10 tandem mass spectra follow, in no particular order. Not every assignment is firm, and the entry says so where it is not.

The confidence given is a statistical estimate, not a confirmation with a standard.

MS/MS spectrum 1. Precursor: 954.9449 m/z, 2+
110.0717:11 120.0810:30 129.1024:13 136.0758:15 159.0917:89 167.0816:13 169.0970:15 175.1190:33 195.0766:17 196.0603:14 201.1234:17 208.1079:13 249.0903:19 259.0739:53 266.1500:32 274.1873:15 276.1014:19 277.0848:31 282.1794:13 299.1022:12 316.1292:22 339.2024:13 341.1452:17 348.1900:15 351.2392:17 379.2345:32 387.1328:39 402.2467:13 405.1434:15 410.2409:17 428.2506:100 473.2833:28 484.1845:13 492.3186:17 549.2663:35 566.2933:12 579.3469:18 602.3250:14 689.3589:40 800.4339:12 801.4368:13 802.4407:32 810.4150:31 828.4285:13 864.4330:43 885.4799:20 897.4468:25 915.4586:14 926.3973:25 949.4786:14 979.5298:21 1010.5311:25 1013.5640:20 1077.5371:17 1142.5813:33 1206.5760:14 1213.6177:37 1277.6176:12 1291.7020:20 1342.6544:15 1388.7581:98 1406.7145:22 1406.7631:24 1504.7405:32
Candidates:
1. EM[Oxidation]QPPAILSPFSS[Phospho]PPSK, possible, 40%
2. EM[Oxidation]QPPAILS[Phospho]PFSSPPSK, unlikely, 20%
3. EM[Oxidation]QPPAILSPFS[Phospho]SPPSK, unlikely, 10%
4. another sequence or form, unlikely, 30%
Positional isomers that this scan does not fully resolve.
Neutral mass: 1907.875 Da
Fragment annotation for the leading candidate: 120.0810 -> immonium F, 129.1024 -> y1-H2O, 249.0903 -> a2, 259.0739 -> b2-H2O, 266.1500 -> internal PPA, 277.0848 -> b2, 282.1794 -> internal PAI, 341.1452 -> b3-CH4SO, 379.2345 -> internal PPAI, 387.1328 -> b3-H2O, 405.1434 -> b3, 410.2409 -> y4-H2O, 428.2506 -> y4, 484.1845 -> b4-H2O, 492.3186 -> internal PPAIL, 579.3469 -> internal PPAILS, 828.4285 -> y8-H3PO4, 915.4586 -> y9-H3PO4, 926.3973 -> y8, 1406.7631 -> y14-H3PO4, 1504.7405 -> y14

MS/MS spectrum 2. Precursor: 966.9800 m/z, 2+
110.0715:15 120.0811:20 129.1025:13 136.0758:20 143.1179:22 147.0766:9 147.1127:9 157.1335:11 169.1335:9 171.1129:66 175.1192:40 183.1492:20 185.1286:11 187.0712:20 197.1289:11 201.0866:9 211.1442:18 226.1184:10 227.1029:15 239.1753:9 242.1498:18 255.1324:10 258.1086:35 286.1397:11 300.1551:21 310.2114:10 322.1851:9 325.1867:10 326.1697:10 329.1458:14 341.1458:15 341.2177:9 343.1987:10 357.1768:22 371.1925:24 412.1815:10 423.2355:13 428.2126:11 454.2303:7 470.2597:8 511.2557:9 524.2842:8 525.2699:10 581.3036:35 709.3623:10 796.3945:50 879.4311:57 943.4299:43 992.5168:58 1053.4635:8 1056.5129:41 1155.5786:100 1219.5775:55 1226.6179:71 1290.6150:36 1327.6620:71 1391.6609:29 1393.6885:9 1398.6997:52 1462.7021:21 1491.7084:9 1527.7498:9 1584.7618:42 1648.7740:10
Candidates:
1. VAIGEATAYIM[Oxidation]SQGTTFR via the M+1 peak, confident, 99%
Chemical formula: C84H134N22O28S
Bond coverage: 16 of 17
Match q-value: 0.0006
Neutral mass: 1931.945 Da (M+1 peak)
Fragment annotation: 120.0811 -> immonium F, 136.0758 -> immonium Y, 143.1179 -> a2, 171.1129 -> b2, 175.1192 -> y1, 242.1498 -> internal AIG, 258.1086 -> internal GEA, 300.1551 -> internal IGE, 322.1851 -> y2, 341.2177 -> b4, 371.1925 -> internal AIGE, 423.2355 -> y3, 470.2597 -> b5, 524.2842 -> y4, 581.3036 -> y5, 709.3623 -> y6, 796.3945 -> y7, 879.4311 -> y8-CH4SO, 943.4299 -> y8, 992.5168 -> y9-CH4SO, 1056.5129 -> y9, 1155.5786 -> y10-CH4SO, 1219.5775 -> y10, 1226.6179 -> y11-CH4SO, 1290.6150 -> y11, 1327.6620 -> y12-CH4SO, 1391.6609 -> y12, 1398.6997 -> y13-CH4SO, 1462.7021 -> y13, 1491.7084 -> b15-H2O, 1527.7498 -> y14-CH4SO, 1584.7618 -> y15-CH4SO, 1648.7740 -> y15

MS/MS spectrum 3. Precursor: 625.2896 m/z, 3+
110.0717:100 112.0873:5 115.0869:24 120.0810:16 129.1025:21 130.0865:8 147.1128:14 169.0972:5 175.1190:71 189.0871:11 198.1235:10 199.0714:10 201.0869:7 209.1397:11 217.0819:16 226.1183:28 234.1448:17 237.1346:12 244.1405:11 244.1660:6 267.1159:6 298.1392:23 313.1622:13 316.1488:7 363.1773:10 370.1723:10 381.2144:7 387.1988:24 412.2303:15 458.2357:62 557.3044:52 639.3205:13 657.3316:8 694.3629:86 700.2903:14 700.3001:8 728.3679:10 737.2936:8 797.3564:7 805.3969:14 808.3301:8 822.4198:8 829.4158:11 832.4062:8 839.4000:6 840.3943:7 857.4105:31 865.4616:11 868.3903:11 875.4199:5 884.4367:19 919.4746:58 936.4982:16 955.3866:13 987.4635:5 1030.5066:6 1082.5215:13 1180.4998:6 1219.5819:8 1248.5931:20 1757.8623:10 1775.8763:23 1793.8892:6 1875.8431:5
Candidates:
1. RSS[Phospho]VSGTAEPQHVAPDR, probable, 85%
2. RSSVS[Phospho]GTAEPQHVAPDR, unlikely, 5%
3. RS[Phospho]SVSGTAEPQHVAPDR, unlikely, 5%
Positional isomers that this scan does not fully resolve.
Chemical formula: C73H121N26O30P
Bond coverage: 9 of 16
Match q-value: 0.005
Neutral mass: 1872.847 Da
Fragment annotation for the leading candidate: 110.0717 -> immonium H, 112.0873 -> immonium R-NH3, 169.0972 -> internal AP, 175.1190 -> y1, 198.1235 -> internal PQ-CO, 201.0869 -> internal AE, 209.1397 -> internal HV-CO, 226.1183 -> internal PQ, 237.1346 -> internal HV, 244.1405 -> b2, 298.1392 -> internal AEP, 313.1622 -> b3-H3PO4, 363.1773 -> internal PQH, 370.1723 -> y3-NH3, 387.1988 -> y3, 412.2303 -> b4-H3PO4, 458.2357 -> y4, 557.3044 -> y5, 639.3205 -> y12^2, 657.3316 -> b7-H3PO4, 694.3629 -> y6, 700.3001 -> b13-NH3^2, 728.3679 -> b8-H3PO4, 737.2936 -> b7-H2O, 805.3969 -> y7-NH3, 808.3301 -> b8-H2O, 822.4198 -> y7, 857.4105 -> b9-H3PO4, 919.4746 -> y8, 955.3866 -> b9, 1030.5066 -> y9-H2O, 1082.5215 -> b11-H3PO4, 1180.4998 -> b11, 1219.5819 -> b12-H3PO4

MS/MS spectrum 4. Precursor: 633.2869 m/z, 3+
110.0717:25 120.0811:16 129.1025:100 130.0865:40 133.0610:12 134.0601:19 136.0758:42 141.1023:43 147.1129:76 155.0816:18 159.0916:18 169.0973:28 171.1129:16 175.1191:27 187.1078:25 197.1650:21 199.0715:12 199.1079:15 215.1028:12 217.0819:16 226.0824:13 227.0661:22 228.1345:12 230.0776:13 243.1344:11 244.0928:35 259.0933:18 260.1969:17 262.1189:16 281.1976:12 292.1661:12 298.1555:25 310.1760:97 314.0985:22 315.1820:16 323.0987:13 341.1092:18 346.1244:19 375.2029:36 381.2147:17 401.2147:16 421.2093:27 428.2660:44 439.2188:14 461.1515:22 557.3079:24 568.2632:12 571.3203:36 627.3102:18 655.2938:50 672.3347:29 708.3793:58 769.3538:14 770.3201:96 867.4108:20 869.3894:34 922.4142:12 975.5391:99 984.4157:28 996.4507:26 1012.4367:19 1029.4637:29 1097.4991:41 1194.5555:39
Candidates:
1. KWLEDNQDVDSEEYK, confident, 99%
Chemical formula: C82H120N20O32
Bond coverage: 12 of 14
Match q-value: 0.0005
Neutral mass: 1896.839 Da
Fragment annotation: 129.1025 -> y1-H2O, 130.0865 -> y1-NH3, 136.0758 -> immonium Y, 147.1129 -> y1, 159.0916 -> immonium W, 187.1078 -> internal DV-CO, 199.0715 -> internal SE-H2O, 215.1028 -> internal DV, 217.0819 -> internal SE, 230.0776 -> internal DN, 243.1344 -> internal LE, 244.0928 -> internal QD, 259.0933 -> internal EE, 292.1661 -> y2-H2O, 298.1555 -> b2-NH3, 310.1760 -> y2, 315.1820 -> b2, 346.1244 -> internal SEE, 421.2093 -> y3-H2O, 428.2660 -> b3, 439.2188 -> y3, 461.1515 -> internal DSEE, 557.3079 -> b4, 568.2632 -> y4, 655.2938 -> y5, 672.3347 -> b5, 769.3538 -> b6-NH3, 770.3201 -> y6, 869.3894 -> y7, 984.4157 -> y8, 1012.4367 -> b8-NH3, 1029.4637 -> b8

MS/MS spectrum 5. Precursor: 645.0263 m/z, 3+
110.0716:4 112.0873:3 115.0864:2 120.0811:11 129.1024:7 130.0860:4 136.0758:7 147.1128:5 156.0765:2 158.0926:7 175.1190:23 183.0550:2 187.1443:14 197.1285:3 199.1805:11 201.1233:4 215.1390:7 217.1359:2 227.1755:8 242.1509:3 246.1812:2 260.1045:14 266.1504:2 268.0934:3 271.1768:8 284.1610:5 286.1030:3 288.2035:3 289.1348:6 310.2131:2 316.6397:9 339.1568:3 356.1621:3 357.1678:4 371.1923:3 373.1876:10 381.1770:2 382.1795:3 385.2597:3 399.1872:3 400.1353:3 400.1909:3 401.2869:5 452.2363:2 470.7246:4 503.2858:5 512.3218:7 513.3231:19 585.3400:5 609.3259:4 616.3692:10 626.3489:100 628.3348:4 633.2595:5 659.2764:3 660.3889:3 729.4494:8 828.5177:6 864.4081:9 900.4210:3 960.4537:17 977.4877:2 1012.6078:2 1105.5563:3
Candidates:
1. KFDVN[Deamidated]TSAIQVLIEQVK, probable, 90%
Chemical formula: C87H145N21O28
Bond coverage: 8 of 16
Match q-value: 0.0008
Neutral mass: 1932.057 Da
Fragment annotation: 120.0811 -> immonium F, 129.1024 -> y1-H2O, 130.0860 -> y1-NH3, 147.1128 -> y1, 246.1812 -> y2, 371.1923 -> internal IEQ, 373.1876 -> b3-H2O, 503.2858 -> y4, 616.3692 -> y5, 729.4494 -> y6, 828.5177 -> y7, 864.4081 -> b8, 977.4877 -> b9, 1105.5563 -> b10

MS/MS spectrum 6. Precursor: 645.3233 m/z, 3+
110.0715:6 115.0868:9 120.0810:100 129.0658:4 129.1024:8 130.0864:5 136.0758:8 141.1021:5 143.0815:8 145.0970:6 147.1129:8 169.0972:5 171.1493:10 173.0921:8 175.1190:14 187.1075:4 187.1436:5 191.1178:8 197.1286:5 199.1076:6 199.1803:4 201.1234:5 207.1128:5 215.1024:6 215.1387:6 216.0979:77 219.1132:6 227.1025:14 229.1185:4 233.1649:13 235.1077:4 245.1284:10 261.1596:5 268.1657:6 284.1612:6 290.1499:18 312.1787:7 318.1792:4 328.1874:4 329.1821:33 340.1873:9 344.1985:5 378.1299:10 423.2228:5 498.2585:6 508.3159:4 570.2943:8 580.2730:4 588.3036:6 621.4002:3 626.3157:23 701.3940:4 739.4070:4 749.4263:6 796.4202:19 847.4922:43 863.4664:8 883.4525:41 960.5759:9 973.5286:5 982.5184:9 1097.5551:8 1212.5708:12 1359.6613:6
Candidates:
1. AAFLTAFDDVSGLGAWHR, confident, 99%
Chemical formula: C89H128N24O25
Bond coverage: 13 of 17
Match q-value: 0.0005
Neutral mass: 1932.948 Da
Fragment annotation: 110.0715 -> immonium H, 115.0868 -> a2, 120.0810 -> immonium F, 143.0815 -> b2, 175.1190 -> y1, 290.1499 -> b3, 312.1787 -> y2, 378.1299 -> internal FDD, 498.2585 -> y3, 626.3157 -> y5, 739.4070 -> y6, 796.4202 -> y7, 883.4525 -> y8, 982.5184 -> y9, 1097.5551 -> y10, 1212.5708 -> y11, 1359.6613 -> y12

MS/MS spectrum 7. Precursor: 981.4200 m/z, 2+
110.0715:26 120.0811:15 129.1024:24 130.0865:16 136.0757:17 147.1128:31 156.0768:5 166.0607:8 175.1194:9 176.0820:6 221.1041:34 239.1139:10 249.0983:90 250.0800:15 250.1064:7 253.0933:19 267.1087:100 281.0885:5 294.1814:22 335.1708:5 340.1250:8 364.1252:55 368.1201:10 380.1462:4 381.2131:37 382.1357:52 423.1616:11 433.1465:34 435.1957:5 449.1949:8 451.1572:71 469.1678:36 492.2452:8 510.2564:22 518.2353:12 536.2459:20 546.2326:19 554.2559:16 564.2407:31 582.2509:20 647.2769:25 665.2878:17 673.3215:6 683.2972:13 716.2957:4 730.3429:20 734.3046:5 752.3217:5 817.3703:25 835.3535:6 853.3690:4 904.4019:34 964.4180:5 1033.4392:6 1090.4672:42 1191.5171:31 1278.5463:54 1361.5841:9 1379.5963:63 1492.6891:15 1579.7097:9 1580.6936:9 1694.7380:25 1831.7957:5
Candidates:
1. EHDSLTSTGESSGYESFK via the M+1 peak, probable, 90%
Chemical formula: C82H121N21O35
Bond coverage: 17 of 17
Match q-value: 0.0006
Neutral mass: 1960.825 Da (M+1 peak)
Fragment annotation: 110.0715 -> immonium H, 120.0811 -> immonium F, 129.1024 -> y1-H2O, 130.0865 -> y1-NH3, 136.0757 -> immonium Y, 147.1128 -> y1, 239.1139 -> a2, 249.0983 -> b2-H2O, 253.0933 -> internal HD, 267.1087 -> b2, 294.1814 -> y2, 340.1250 -> internal HDS, 364.1252 -> b3-H2O, 380.1462 -> internal YES, 381.2131 -> y3, 382.1357 -> b3, 451.1572 -> b4-H2O, 469.1678 -> b4, 492.2452 -> y4-H2O, 510.2564 -> y4, 554.2559 -> a5, 564.2407 -> b5-H2O, 582.2509 -> b5, 665.2878 -> b6-H2O, 673.3215 -> y5, 683.2972 -> b6, 730.3429 -> y6, 752.3217 -> b7-H2O, 817.3703 -> y7, 853.3690 -> b8-H2O, 904.4019 -> y8, 1033.4392 -> y9, 1090.4672 -> y10, 1191.5171 -> y11, 1278.5463 -> y12, 1361.5841 -> y13-H2O, 1379.5963 -> y13, 1492.6891 -> y14, 1579.7097 -> y15, 1694.7380 -> y16, 1831.7957 -> y17

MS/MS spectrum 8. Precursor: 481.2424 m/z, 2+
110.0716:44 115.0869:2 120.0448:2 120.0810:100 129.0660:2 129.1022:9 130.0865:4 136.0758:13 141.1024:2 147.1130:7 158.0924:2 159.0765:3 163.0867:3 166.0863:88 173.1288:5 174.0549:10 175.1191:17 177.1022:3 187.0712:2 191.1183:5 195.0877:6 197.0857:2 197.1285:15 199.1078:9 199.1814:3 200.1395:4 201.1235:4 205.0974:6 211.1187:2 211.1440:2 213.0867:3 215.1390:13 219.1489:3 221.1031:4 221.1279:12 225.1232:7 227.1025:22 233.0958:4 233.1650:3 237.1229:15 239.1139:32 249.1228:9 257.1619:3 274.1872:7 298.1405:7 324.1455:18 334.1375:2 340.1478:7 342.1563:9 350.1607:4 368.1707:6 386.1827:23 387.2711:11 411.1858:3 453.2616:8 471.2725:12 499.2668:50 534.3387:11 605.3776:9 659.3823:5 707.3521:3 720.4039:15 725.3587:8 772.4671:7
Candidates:
1. HTFIPEAF, probable, 95%
Chemical formula: C47H64N10O12
Bond coverage: 5 of 7
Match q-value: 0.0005
Neutral mass: 960.470 Da
Fragment annotation: 110.0716 -> immonium H, 120.0810 -> immonium F, 166.0863 -> y1, 199.1078 -> internal PE-CO, 211.1187 -> a2, 211.1440 -> internal IP, 221.1031 -> b2-H2O, 221.1279 -> internal TF-CO, 227.1025 -> internal PE, 237.1229 -> y2, 239.1139 -> b2, 249.1228 -> internal TF, 298.1405 -> internal PEA, 368.1707 -> b3-H2O, 386.1827 -> b3, 471.2725 -> a4, 499.2668 -> b4, 707.3521 -> b6-H2O, 725.3587 -> b6

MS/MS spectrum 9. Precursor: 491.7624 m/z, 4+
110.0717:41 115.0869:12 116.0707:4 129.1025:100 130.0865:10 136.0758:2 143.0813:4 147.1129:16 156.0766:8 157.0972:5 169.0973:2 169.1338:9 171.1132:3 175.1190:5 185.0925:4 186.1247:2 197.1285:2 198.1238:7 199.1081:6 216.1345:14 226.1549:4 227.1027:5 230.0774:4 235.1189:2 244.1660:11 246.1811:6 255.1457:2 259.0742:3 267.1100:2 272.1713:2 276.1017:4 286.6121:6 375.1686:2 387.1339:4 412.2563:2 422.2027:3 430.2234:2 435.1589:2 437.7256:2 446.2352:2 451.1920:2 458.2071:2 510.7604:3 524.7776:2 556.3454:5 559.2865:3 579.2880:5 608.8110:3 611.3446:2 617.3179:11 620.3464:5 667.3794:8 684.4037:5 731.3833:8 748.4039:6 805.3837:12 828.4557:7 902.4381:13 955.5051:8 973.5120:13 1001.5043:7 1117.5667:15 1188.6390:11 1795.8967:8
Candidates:
1. SKPSHEKPEPVQM[Oxidation]QVVK, confident, 99%
Chemical formula: C85H142N24O27S
Bond coverage: 9 of 16
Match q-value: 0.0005
Neutral mass: 1963.020 Da
Fragment annotation: 110.0717 -> immonium H, 129.1025 -> y1-H2O, 130.0865 -> y1-NH3, 147.1129 -> y1, 157.0972 -> b3^2, 198.1238 -> b2-H2O, 199.1081 -> b2-NH3, 216.1345 -> b2, 246.1811 -> y2, 375.1686 -> internal VQM[Oxidation], 437.7256 -> b8-NH3^2, 446.2352 -> b8^2, 451.1920 -> internal PSHE, 510.7604 -> b9^2, 556.3454 -> y5-CH4SO, 559.2865 -> b10^2, 579.2880 -> internal PSHEK, 620.3464 -> y5, 684.4037 -> y6-CH4SO, 731.3833 -> y6-NH3, 748.4039 -> y6, 1117.5667 -> b10

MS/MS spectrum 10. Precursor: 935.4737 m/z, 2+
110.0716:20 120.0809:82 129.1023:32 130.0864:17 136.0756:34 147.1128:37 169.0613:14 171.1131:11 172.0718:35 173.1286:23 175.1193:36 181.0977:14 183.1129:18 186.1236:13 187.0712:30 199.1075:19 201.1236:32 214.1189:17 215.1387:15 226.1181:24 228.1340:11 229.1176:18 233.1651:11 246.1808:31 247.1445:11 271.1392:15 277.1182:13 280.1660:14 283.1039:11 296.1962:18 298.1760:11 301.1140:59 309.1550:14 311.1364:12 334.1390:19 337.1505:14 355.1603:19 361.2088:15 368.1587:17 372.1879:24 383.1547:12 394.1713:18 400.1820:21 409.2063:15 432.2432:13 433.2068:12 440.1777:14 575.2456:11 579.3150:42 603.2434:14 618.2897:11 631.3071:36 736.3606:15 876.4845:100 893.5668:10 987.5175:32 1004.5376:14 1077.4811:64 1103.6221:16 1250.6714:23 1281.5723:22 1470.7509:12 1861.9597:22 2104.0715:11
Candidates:
1. QGN[Deamidated]VGYFVQPTVFADVK, probable, 95%
Chemical formula: C87H128N20O26
Bond coverage: 11 of 16
Neutral mass: 1868.933 Da
Fragment annotation: 120.0809 -> immonium F, 129.1023 -> y1-H2O, 130.0864 -> y1-NH3, 136.0756 -> immonium Y, 147.1128 -> y1, 169.0613 -> b2-NH3, 171.1131 -> internal PT-CO, 173.1286 -> internal TV-CO, 181.0977 -> internal PT-H2O, 183.1129 -> internal TV-H2O, 187.0712 -> internal AD, 199.1075 -> internal PT, 201.1236 -> internal TV, 226.1181 -> internal QP, 228.1340 -> internal VQ, 246.1808 -> y2, 247.1445 -> internal FV, 280.1660 -> internal PTV-H2O, 283.1039 -> b3-H2O, 298.1760 -> internal PTV, 301.1140 -> b3, 311.1364 -> internal YF, 334.1390 -> internal FAD, 361.2088 -> y3, 368.1587 -> internal GYF, 372.1879 -> a4, 383.1547 -> b4-NH3, 400.1820 -> b4, 432.2432 -> y4, 433.2068 -> internal VFAD, 440.1777 -> b5-NH3, 579.3150 -> y5, 603.2434 -> b6-NH3, 631.3071 -> internal PTVFAD, 876.4845 -> y8, 987.5175 -> y9-NH3, 1004.5376 -> y9, 1103.6221 -> y10, 1250.6714 -> y11, 1470.7509 -> y13

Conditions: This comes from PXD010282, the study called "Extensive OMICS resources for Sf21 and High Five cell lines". Species in the dataset: Spodoptera frugiperda and Trichoplusia ni. The digestion used trypsin. These are deconvoluted peaks, so an ion of higher charge, the precursor included, can appear at its 1+ m/z.